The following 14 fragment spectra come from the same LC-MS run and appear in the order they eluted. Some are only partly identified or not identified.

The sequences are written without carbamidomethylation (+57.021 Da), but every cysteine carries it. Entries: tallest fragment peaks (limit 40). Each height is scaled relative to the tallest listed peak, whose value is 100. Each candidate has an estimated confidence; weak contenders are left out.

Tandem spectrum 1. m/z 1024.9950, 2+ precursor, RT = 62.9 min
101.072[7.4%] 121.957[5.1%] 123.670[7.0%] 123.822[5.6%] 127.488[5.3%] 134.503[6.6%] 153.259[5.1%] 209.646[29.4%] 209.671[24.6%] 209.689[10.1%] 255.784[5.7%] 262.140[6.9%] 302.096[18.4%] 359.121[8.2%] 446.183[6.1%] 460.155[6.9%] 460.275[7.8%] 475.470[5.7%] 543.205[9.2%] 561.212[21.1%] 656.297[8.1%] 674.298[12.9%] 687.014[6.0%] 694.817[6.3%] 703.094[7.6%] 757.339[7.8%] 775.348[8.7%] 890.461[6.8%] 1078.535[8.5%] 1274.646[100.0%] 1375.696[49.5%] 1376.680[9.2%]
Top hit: TTQDDITPVTEESTAVVDK (probable, 90%)
Theoretical neutral mass: 2047.9797 Da | Error: -2.1 ppm | Order not shown by the fragments: T1-D4, P8-V9, T10-A15, D18-K19
What each peak is:
- y12, 1274.646
- y13, 1375.696
- b5, 561.212
- b6, 674.298
- b5-18, 543.205
- b7, 775.348
- y10, 1078.535
- internal QDD, 359.121
- b6-18, 656.297
- b7-18, 757.339
- y4, 460.275
- imm. Q, 101.072
- y2, 262.140
- b4, 446.183

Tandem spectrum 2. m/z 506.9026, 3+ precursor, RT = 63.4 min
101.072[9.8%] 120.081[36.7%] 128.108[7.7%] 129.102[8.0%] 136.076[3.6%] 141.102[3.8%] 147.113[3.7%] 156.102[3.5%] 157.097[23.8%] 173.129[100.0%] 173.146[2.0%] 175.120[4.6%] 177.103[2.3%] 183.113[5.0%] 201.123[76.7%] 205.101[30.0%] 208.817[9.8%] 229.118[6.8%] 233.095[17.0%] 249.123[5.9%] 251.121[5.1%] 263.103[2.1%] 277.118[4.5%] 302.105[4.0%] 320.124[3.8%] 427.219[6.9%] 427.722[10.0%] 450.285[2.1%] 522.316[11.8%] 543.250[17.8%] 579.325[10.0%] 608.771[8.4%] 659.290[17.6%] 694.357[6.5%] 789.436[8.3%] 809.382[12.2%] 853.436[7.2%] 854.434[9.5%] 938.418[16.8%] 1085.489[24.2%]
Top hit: TVTMFEDDERFK with an M+1 precursor (confident, 99%)
Theoretical neutral mass: 1516.6868 Da | Order not shown by the fragments: T1-V2, R10-F11
What each peak is:
- a2, 173.129
- b2, 201.123
- imm. F, 120.081
- internal TM-28, 205.101
- y8, 1085.489
- y8^2, 543.250
- y10^2, 659.290
- internal TM, 233.095
- y7, 938.418
- y6, 809.382
- y4, 579.325
- y9^2, 608.771
- y1-18, 129.102
- y5, 694.357
- internal FE-28, 249.123
- b2-18, 183.113
- internal FE, 277.118
- y1, 147.113
- y3, 450.285

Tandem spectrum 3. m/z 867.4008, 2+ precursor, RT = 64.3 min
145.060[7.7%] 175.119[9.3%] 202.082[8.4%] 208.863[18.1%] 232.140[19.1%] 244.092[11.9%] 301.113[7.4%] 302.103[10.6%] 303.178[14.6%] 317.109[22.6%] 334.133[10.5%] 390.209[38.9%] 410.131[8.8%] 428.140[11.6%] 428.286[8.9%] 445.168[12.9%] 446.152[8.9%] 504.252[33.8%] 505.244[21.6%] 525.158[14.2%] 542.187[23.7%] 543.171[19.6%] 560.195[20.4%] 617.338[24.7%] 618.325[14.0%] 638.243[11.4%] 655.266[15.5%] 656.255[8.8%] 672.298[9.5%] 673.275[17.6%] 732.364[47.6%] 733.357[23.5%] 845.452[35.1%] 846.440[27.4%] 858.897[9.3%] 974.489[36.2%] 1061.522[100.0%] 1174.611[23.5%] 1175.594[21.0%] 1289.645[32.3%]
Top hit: SGGDQN(deam)LSELDINSAGR (likely, 80%) / SGGDQ(deam)NLSELDINSAGR (unlikely, 20%)
These differ only in where the modification sits.
What each peak is (first sequence):
- y10, 1061.522
- y7, 732.364
- y4, 390.209
- y9, 974.489
- y8, 845.452
- y5, 504.252
- y12, 1289.645
- y6, 617.338
- b6-18, 542.187
- y11, 1174.611
- b4, 317.109
- b6, 560.195
- b6-17, 543.171
- y2, 232.140
- b7, 673.275
- b7-18, 655.266
- y3, 303.178
- b5, 445.168
- internal DQ, 244.092
- b5-17, 428.140
- y1, 175.119
- b7-17, 656.255
- b3, 202.082
- b2, 145.060
- internal GDQ, 301.113

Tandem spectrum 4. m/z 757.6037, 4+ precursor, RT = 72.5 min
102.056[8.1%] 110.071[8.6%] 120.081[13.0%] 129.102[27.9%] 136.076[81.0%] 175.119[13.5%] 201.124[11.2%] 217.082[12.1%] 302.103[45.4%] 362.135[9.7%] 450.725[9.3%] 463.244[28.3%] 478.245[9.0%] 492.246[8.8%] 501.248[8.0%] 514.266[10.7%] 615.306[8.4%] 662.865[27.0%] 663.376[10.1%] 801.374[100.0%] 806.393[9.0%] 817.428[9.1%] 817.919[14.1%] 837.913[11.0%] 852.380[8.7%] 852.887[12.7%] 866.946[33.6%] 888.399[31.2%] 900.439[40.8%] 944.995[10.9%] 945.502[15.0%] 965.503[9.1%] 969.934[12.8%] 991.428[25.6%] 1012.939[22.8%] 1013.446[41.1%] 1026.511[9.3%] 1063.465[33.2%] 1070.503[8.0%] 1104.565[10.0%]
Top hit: RVEETADVTSYASNHNLFSYYDCRK with an M+2 precursor (likely, 80%)
What each peak is:
- b7, 801.374
- imm. Y, 136.076
- y16^2 13C, 1013.446
- b8, 900.439
- y17^2, 1063.465
- y3, 463.244
- y1-18, 129.102
- y7, 991.428
- y16^2, 1012.939
- b2-17^2, 120.081
- y13^2 13C, 852.887
- internal VT, 201.124
- b4, 514.266
- b8^2, 450.725
- b9-18^2, 492.246
- y13^2, 852.380
- imm. H, 110.071
- b5, 615.306
- imm. E, 102.056
- b10-18, 1070.503
- b9^2, 501.248

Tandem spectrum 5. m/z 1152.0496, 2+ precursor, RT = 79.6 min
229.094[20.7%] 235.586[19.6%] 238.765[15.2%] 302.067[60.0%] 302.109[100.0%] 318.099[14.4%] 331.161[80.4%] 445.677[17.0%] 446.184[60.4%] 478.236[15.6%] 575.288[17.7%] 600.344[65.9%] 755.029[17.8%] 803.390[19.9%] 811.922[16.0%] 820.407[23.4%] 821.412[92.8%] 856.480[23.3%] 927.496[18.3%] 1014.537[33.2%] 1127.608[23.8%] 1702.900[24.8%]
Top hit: NNPDFTEEDLLSAQQPSIQR with an M+1 precursor (probable, 90%)
Theoretical neutral mass: 2301.0873 Da | Order not shown by the fragments: P3-L10, P16-R20
What each peak is:
- y5, 600.344
- y9, 1014.537
- y10, 1127.608
- y7, 856.480
- b2, 229.094
- y8, 927.496

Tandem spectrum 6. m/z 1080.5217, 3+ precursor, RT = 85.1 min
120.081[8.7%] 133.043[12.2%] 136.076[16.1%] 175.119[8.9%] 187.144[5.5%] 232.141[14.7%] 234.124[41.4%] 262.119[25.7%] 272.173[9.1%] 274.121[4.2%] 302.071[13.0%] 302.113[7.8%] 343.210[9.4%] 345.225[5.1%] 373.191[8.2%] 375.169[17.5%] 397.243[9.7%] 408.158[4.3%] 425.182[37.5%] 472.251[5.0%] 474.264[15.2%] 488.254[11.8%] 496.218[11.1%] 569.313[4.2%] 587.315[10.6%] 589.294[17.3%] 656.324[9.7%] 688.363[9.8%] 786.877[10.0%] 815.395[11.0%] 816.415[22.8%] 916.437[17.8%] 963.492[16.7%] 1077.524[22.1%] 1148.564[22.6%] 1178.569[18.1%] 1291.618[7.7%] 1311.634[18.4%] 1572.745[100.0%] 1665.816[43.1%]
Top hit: NYHNLEIYLHGM(ox)AGMQDTDGVFKLEIGR with an M+2 precursor (unlikely, 35%) / CLVKEDDRDAPSFLFESVEPGSQSSNIGR (unlikely, 10%) / NYHNLEIYLHGMAGM(ox)QDTDGVFKLEIGR with an M+2 precursor (unlikely, 5%)
What each peak is (first sequence):
- b13, 1572.745
- y15, 1665.816
- imm. Y, 136.076
- y4, 474.264
- y2, 232.141
- b13^2, 786.877
- y1, 175.119
- imm. F, 120.081
- y3, 345.225

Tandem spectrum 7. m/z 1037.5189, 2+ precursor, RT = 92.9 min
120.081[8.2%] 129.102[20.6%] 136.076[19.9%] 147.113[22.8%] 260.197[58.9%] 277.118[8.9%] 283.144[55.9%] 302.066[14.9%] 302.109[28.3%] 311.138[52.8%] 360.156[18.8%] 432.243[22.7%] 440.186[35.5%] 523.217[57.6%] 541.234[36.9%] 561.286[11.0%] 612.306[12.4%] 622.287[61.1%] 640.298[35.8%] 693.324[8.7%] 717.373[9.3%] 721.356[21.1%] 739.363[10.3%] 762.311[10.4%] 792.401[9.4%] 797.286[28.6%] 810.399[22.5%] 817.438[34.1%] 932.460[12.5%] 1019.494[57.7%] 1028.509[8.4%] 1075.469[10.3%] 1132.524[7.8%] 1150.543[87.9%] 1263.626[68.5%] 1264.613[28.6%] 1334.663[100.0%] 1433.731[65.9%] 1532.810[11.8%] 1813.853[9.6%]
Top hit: YFETVVALMSDQKEGDLK with an M+1 precursor (confident, 99%)
Theoretical neutral mass: 2072.0136 Da | Order not shown by the fragments: Y1-F2, Q12-K13, G15-D16
What each peak is:
- y12, 1334.663
- y10, 1150.543
- y11, 1263.626
- y13, 1433.731
- b5-18, 622.287
- y2, 260.197
- y9, 1019.494
- b4-18, 523.217
- a2, 283.144
- b2, 311.138
- b4, 541.234
- b5, 640.298
- b3, 440.186
- y7, 817.438
- y1, 147.113
- y4, 432.243
- b7, 810.399
- b6-18, 721.356
- y1-18, 129.102
- imm. Y, 136.076
- y8, 932.460
- a5, 612.306
- y14, 1532.810
- y5, 561.286
- b6, 739.363
- b16, 1813.853
- b7-18, 792.401
- y13^2, 717.373
- internal FE, 277.118
- prec-17^2, 1028.509
- imm. F, 120.081
- y10-18, 1132.524

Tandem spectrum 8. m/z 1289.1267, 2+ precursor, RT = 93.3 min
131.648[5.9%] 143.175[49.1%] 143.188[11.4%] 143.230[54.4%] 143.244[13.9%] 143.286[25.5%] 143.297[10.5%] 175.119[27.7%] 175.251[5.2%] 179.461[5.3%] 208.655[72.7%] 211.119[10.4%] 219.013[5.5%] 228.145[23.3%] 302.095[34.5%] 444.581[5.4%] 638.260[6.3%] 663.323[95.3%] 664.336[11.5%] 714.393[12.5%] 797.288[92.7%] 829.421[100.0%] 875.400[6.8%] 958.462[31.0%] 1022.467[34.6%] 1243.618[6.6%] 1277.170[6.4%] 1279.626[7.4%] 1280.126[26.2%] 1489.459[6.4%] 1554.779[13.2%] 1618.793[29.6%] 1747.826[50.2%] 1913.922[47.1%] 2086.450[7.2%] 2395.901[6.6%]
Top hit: ARPLFEDEGPSIIEFPDNCTIR with an M+1 precursor (probable, 90%)
Theoretical neutral mass: 2575.2377 Da | Order not shown by the fragments: A1-R2, P3-E6, G9-E14, P16-D17, N18-I21
What each peak is:
- b7, 829.421
- y5, 663.323
- y15, 1747.826
- b17, 1913.922
- y8, 1022.467
- b8, 958.462
- y14, 1618.793
- y1, 175.119
- prec-17^2, 1280.126
- b2, 228.145
- b14, 1554.779
- b6, 714.393
- b2-17, 211.119
- prec-18^2, 1279.626
- y7, 875.400

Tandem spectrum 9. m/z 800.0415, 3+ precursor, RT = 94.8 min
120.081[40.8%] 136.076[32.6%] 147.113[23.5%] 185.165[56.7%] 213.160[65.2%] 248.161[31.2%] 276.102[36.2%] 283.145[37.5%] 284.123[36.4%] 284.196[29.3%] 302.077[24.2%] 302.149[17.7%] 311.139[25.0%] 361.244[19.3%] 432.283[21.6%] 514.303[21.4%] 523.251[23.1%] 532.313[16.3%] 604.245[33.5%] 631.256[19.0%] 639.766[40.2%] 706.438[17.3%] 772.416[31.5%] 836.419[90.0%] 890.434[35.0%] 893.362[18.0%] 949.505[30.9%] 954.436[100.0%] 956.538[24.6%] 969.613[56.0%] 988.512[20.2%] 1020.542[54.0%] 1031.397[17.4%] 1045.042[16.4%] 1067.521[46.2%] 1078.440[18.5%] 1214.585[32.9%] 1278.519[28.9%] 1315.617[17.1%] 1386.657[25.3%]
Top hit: GFCHLYDGQEAVAIGM(ox)EAAITK with an M+1 precursor (confident, 99%)
Theoretical neutral mass: 2396.1141 Da | Order not shown by the fragments: G1-D7, G8-Q9, G15-A18
What each peak is:
- y8, 836.419
- y10, 1020.542
- imm. F, 120.081
- b11^2, 639.766
- b10^2, 604.245
- imm. Y, 136.076
- y8-64, 772.416
- y2, 248.161
- y9, 949.505
- internal VAI, 284.196
- b11, 1278.519
- y10-64, 956.538
- y1, 147.113
- y4, 432.283
- y3, 361.244
- b11-17^2, 631.256
- b9, 1078.440
- b7, 893.362

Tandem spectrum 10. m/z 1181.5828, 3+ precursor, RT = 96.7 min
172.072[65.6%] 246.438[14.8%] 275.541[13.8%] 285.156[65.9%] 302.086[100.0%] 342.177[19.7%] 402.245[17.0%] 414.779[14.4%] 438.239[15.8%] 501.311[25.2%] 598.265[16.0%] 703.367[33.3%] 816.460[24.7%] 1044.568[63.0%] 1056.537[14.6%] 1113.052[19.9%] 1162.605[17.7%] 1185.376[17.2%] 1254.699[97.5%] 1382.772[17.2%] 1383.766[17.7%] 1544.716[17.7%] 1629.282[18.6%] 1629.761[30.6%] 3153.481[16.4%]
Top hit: NGIGLCQSCDIVIQNEKDDQPIVELSDVNLR with an M+1 precursor (probable, 85%)
Theoretical neutral mass: 3540.7188 Da | Order not shown by the fragments: N1-G2, L5-I11, V12-I13, Q14-D19, P21-I22, V23-E24, S26-D27, N29-R31
What each peak is:
- y11, 1254.699
- b3, 285.156
- b2, 172.072
- y9, 1044.568
- y6, 703.367
- y4, 501.311
- y7, 816.460
- b4, 342.177
- y28^2, 1629.282
- y12 13C, 1383.766
- y20^2, 1162.605
- y12, 1382.772
- y3, 402.245
- b6-17, 598.265
- b5-17, 438.239
- y18^2, 1056.537

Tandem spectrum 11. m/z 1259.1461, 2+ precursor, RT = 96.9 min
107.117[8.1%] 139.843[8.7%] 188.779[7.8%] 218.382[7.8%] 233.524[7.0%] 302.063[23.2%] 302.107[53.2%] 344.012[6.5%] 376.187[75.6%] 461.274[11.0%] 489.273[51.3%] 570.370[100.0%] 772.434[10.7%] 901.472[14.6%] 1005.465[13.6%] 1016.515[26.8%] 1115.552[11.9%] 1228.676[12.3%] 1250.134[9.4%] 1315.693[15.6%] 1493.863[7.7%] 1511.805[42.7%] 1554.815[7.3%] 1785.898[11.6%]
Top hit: IFDLIENCPVSLVDESDGPIRK with an M+1 precursor (confident, 99%)
Theoretical neutral mass: 2515.2628 Da | Order not shown by the fragments: I1-D3, I5-E6, N7-C8, P9-V10, S16-D17, G18-K22
What each peak is:
- y5, 570.370
- b3, 376.187
- b4, 489.273
- y14, 1511.805
- y9, 1016.515
- y12, 1315.693
- y8, 901.472
- b8, 1005.465
- y11, 1228.676
- y10, 1115.552
- y16, 1785.898
- a4, 461.274
- y7, 772.434
- prec-17^2, 1250.134

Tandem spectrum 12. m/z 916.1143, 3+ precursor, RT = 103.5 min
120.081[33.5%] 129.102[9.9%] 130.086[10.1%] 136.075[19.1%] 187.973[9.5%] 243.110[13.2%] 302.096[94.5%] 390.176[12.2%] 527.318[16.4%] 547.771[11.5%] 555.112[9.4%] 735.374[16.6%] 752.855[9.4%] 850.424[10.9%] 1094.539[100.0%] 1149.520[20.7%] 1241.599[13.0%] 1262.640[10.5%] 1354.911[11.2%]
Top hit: KEVGITDDQYINQFPFEACLVMK with an M+1 precursor (probable, 90%)
Theoretical neutral mass: 2744.3190 Da | Order not shown by the fragments: K1-I5, T6-Y10, N12-Q13, P15-F16, E17-K23
What each peak is:
- y9, 1094.539
- imm. F, 120.081
- b10, 1149.520
- imm. Y, 136.075
- b5, 527.318
- internal NQ, 243.110
- y10, 1241.599
- internal NQF, 390.176
- y9^2, 547.771
- y7, 850.424
- b11, 1262.640
- y1-17, 130.086
- y1-18, 129.102
- b13^2, 752.855

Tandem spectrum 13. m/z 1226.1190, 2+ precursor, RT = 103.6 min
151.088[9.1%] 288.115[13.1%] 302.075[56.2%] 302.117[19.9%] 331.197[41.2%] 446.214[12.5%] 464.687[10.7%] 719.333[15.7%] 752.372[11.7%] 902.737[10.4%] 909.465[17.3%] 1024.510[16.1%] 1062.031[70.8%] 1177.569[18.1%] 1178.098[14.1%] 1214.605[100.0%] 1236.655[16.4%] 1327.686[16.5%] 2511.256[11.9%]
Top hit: VIDPPTEGSNLIPGDILWSDPSK with an M+1 precursor (probable, 85%)
Theoretical neutral mass: 2449.2377 Da | Order not shown by the fragments: V1-D3, P4-L11, P13-L17, W18-D20, P21-K23
What each peak is:
- y11, 1214.605
- y20^2, 1062.031
- y3, 331.197
- y12, 1327.686
- b12, 1236.655
- y6, 719.333
- internal TEG, 288.115

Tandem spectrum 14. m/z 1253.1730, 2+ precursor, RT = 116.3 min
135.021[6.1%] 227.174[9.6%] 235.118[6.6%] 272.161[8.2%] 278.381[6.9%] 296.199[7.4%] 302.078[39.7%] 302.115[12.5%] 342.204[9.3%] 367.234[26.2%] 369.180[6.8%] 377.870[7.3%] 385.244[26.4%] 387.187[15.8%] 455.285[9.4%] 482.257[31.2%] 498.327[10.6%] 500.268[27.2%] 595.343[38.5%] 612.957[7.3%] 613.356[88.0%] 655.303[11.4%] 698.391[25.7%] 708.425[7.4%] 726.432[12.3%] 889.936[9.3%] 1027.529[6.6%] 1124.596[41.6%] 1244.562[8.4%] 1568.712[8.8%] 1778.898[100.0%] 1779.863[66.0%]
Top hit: LLSAIDIPLGGDSQPESIGLYFAK with an M+1 precursor (probable, 90%)
Theoretical neutral mass: 2503.3210 Da | Protein match: Eukaryotic aspartyl protease family protein (At3g02740, Q9M8R6) | Order not shown by the fragments: S3-A4, P8-Q14, E16-I18, G19-K24
What each peak is:
- y17, 1778.898
- b6, 613.356
- y10, 1124.596
- b6-18, 595.343
- b4, 385.244
- b4-18, 367.234
- y6, 698.391
- internal SAID, 387.187
- b7, 726.432
- b5, 498.327
- b2, 227.174
- y17^2, 889.936
- internal IDI, 342.204
- internal LSA, 272.161
- b7-18, 708.425
- b3-18, 296.199
- y9, 1027.529

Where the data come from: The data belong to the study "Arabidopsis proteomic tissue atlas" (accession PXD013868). The sample material stems from Arabidopsis thaliana. The sample: strain: Columbia-0; genotype: wild type. The proteins had been digested by trypsin. Spectra were recorded on Q Exactive HF using HCD fragmentation.